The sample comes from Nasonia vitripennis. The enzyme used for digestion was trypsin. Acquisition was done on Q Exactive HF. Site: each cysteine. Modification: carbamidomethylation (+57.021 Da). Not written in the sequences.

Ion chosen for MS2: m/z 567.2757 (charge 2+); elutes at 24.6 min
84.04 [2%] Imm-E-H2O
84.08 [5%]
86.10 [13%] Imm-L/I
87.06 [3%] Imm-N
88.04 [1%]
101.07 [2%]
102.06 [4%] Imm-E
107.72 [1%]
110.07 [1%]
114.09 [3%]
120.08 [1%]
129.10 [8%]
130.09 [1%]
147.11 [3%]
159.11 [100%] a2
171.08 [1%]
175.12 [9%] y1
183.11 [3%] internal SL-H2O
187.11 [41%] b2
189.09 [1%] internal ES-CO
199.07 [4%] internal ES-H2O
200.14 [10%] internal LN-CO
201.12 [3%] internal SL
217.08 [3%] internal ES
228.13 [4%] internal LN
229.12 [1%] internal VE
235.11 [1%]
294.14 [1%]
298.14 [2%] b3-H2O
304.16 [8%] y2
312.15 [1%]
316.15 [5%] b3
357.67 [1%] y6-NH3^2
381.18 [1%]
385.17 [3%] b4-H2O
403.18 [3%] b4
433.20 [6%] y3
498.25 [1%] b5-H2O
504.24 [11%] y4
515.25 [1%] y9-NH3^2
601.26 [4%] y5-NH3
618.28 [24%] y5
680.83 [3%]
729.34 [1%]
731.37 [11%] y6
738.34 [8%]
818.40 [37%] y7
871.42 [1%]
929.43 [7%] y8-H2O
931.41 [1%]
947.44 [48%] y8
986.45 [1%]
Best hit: SVESLNAEER
How sure: 99%
Modifications: none; Formula: C45H76N14O20; Share of listed intensity explained: 89%; Cleavages seen: 8 of 9; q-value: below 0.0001; Protein: 26S proteasome non-ATPase regulatory subunit 1 (100114985, A0A7M7LUF2); Measured neutral mass: 1132.537 Da; Order not fixed by the main ion series: S1-V2